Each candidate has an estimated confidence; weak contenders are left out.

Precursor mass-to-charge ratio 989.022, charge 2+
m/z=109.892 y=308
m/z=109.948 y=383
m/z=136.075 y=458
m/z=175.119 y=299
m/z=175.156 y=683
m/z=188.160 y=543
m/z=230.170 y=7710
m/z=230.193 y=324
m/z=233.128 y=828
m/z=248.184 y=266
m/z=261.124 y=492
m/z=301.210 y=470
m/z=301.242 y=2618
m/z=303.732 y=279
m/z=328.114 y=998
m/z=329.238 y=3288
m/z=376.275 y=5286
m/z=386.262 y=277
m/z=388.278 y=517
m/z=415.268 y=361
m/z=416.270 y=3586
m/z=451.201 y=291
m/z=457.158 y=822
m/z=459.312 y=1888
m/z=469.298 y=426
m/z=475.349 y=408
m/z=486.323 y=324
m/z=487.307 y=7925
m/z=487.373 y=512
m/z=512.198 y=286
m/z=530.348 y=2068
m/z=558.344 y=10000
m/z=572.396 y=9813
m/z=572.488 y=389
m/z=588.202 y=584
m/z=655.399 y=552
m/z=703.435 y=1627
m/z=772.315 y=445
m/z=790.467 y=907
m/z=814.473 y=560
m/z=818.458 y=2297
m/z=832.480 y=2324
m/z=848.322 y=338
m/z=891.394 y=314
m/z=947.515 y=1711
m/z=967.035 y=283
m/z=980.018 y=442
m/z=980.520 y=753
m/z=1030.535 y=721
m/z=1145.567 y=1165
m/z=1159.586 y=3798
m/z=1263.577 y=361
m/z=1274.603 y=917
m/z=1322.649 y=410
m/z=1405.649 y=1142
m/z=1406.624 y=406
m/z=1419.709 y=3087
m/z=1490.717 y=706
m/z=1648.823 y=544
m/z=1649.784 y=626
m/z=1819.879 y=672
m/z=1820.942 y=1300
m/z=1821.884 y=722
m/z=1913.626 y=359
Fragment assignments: [(376.275, "y1 +K[TMT6plex]"), (475.349, "y2 +V"), (572.396, "y3 +P"), (703.435, "y4 +M"), (832.480, "y5 +E"), (947.515, "y6 +D"), (1159.586, "y8 +PD"), (1322.649, "y9 +Y"), (1419.709, "y10 +P"), (1648.823, "y13 +SAA"), (329.238, "b1 +[TMT6plex]-V"), (416.270, "b2 +S"), (487.307, "b3 +A"), (558.344, "b4 +A"), (655.399, "b5 +P"), (818.458, "b6 +Y"), (1030.535, "b8 +PD"), (1145.567, "b9 +D"), (1274.603, "b10 +E"), (1405.649, "b11 +M"), (814.473, "y5-H2O"), (469.298, "b3-H2O"), (301.242, "a1"), (388.278, "a2"), (459.312, "a3"), (530.348, "a4"), (790.467, "a6"), (980.018, "precursor-H2O++"), (980.520, "precursor-NH3++"), (233.128, "internal PY-CO"), (261.124, "internal PY"), (328.114, "internal PDD"), (457.158, "internal PDDE"), (136.075, "immonium Y"), (230.170, "tag ion")]
Best candidate: [TMT6plex]-VSAAPYPDDEMPVK[TMT6plex], confident
Modifications: a TMT 6/10/11-plex tag on the N-terminus and a TMT 6/10/11-plex tag on K14 | Chemical formula: C83[13C]8H143N17[15N]2O27S | Monoisotopic mass: 1976.0331 Da | Explained intensity: 86% | Bonds covered: 12 of 13 | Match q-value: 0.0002 | Residues the ladder does not order: P7-D8

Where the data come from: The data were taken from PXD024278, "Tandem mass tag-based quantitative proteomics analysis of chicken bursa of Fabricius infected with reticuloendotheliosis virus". The biological source of the sample is Gallus gallus. Enzyme: trypsin. Peptides were fragmented with HCD and the spectra were recorded on Q Exactive Plus.